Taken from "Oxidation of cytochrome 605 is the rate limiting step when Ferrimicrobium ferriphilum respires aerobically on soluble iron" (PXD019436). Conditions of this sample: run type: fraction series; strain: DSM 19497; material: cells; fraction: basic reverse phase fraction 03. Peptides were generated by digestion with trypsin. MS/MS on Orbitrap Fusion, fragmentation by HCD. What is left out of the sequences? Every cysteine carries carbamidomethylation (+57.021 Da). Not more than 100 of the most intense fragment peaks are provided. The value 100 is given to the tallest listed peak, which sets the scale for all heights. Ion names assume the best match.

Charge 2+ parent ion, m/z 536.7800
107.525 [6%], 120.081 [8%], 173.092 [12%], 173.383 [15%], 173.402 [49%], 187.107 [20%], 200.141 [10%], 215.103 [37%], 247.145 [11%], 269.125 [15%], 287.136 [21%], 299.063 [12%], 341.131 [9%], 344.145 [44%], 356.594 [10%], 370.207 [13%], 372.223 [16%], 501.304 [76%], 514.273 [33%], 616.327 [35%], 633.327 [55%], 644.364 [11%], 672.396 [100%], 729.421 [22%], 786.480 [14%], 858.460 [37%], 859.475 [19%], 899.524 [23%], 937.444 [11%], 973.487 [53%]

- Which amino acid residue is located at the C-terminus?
  Leucine or isoleucine, L/I.

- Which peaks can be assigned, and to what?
  501.304 -> y5, 616.327 -> y6 +D, 729.421 -> y7 +I, 858.460 -> y8 +E, 973.487 -> y9 +D, 215.103 -> b2 +VD, 344.145 -> b3 +E, 187.107 -> a2, 370.207 -> internal PSGK

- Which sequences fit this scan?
  1) VDEIDPSGKL (0.99)

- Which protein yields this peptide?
  Polyribonucleotide nucleotidyltransferase (pnp, A0A0D8FYI0), residues 703 to 712.